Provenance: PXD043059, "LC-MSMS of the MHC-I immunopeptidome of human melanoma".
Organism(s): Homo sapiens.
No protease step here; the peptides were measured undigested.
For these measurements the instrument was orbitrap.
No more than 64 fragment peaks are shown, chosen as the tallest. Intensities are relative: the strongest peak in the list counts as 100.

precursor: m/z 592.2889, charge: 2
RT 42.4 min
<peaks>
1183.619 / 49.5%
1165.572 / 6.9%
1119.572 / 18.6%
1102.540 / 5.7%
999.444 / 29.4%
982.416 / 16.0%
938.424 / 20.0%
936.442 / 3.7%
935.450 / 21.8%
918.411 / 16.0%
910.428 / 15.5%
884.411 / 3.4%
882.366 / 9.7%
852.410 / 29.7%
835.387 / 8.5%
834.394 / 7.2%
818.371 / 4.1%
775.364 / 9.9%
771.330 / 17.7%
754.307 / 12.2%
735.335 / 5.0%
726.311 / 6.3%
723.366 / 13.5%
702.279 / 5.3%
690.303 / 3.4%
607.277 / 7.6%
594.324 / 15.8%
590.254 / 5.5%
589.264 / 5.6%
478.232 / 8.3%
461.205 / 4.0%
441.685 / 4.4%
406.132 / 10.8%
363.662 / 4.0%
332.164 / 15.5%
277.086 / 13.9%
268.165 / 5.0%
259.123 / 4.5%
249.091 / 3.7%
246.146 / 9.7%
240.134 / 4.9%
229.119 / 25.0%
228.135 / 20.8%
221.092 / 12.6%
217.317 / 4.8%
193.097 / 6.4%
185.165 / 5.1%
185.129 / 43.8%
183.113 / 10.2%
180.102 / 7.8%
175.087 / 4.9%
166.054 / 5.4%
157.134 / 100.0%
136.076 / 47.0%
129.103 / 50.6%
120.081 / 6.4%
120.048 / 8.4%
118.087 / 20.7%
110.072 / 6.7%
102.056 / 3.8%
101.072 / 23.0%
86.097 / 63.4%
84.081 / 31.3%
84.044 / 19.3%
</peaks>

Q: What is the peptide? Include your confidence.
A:
#1 ALM(ox)EEKGYQV (prob. 99%)

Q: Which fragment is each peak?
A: 84.044 is imm E-H2O; 84.081 is imm K-NH3; 86.097 is imm L/I; 101.072 is imm Q; 102.056 is imm E; 118.087 is y(1)+; 136.076 is imm Y; 157.134 is a(2)+; 185.129 is b(2)+; 193.097 is GY-CO internal; 221.092 is GY internal; 228.135 is y(2)-H2O+; 229.119 is y(2)-NH3+; 246.146 is y(2)+; 249.091 is M(ox)E-CO internal; 268.165 is b(3)-CH4SO+; 277.086 is M(ox)E internal; 332.164 is b(3)+; 461.205 is b(4)+; 478.232 is EKGY internal; 590.254 is b(5)+; 594.324 is y(5)+; 723.366 is y(6)+; 775.364 is b(7)+; 834.394 is y(7)-H2O+; 835.387 is y(7)-NH3+; 852.410 is y(7)+; 910.428 is a(8)+; 935.450 is y(8)-CH4SO+; 938.424 is b(8)+; 982.416 is y(8)-NH3+; 999.444 is y(8)+

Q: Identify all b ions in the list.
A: b2, b3, b4, b5, b7 and b8.